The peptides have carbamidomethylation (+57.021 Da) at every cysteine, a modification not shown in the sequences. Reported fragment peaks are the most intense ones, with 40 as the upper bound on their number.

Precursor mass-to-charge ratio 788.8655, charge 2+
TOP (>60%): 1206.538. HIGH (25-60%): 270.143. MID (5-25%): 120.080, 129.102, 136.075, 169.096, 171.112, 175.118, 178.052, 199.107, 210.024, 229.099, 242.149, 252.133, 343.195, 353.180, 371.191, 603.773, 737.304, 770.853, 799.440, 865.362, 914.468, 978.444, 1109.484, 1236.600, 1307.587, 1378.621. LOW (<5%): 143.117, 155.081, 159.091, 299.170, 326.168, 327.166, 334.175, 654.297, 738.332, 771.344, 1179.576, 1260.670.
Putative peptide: TPATPMIQCELCR
Estimated probability: 99%
Modifications: only the fixed ones
Elemental formula: C64H109N19O21S3
Explained intensity: 74%
Cleavages seen: 8 of 12
Protein match: Lysine-specific demethylase 5B (Kdm5b, Q80Y84)
Position in protein: 1184-1196
Measured neutral mass: 1575.716 Da
Peak identities: 169.096 int. PA | 171.112 a2 | 175.118 y1 | 199.107 b2 | 229.099 int. PM | 242.149 a3 | 252.133 b3-H2O | 270.143 b3 | 343.195 a4 | 353.180 b4-H2O | 371.191 b4 | 603.773 y9 2+ | 654.297 y10 2+ | 737.304 y5 | 865.362 y6 | 978.444 y7 | 1109.484 y8 | 1206.538 y9 | 1307.587 y10 | 1378.621 y11

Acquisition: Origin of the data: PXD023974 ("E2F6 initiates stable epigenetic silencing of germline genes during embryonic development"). The biological material was derived from Mus musculus. Conditions of this sample: strain: E14TG2a embryonic stem cells; material: nuclear extract; genotype: 3xHA-E2F6 expressing; treatment: anti-HA immunoprecipitation. Spectra from Q Exactive Plus.